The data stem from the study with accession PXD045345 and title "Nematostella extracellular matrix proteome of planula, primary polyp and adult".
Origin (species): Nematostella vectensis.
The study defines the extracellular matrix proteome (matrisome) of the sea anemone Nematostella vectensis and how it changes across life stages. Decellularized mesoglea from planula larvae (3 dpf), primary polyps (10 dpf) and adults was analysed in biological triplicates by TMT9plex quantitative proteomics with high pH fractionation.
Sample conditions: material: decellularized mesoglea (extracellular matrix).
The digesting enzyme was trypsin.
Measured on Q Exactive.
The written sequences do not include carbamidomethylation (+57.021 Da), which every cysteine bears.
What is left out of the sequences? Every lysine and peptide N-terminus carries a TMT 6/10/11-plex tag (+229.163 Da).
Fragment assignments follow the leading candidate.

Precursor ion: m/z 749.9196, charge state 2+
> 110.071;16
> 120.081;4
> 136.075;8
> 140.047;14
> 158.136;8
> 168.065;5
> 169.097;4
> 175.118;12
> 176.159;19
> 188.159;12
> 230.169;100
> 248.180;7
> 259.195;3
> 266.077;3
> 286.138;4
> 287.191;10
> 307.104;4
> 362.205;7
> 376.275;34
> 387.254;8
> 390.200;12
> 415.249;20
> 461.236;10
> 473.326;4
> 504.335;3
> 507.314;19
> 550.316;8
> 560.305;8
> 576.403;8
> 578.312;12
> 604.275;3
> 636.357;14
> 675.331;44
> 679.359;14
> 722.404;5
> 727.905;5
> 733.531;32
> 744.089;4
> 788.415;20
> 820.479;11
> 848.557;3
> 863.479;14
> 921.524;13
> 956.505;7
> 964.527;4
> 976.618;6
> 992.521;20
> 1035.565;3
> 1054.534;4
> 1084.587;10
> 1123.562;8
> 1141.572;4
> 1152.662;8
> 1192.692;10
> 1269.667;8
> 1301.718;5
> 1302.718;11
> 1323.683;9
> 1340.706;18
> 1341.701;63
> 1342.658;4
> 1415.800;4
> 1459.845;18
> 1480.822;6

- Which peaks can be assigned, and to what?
  230.169  intact tag
376.275  y(1)
992.521  b(7)
415.249  b(2)
507.314  y(2)
863.479  b(6)
636.357  y(3)
679.359  b(4)
921.524  y(6)
578.312  b(3)
820.479  y(5)
287.191  b(1)
1084.587  y(7)
1123.562  b(8)
550.316  a(3)
136.075  Y immonium
387.254  a(2)
560.305  b(3)-H2O
964.527  a(7)
259.195  a(1)

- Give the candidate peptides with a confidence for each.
  #1 GQYTALEMK	confident

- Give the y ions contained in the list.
  y1, y2, y3, y5, y6 and y7.

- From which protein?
  Ion transport domain-containing protein (NEMVEDRAFT_v1g232965, A7SB72), residues 8 to 16.

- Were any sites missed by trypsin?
  None present.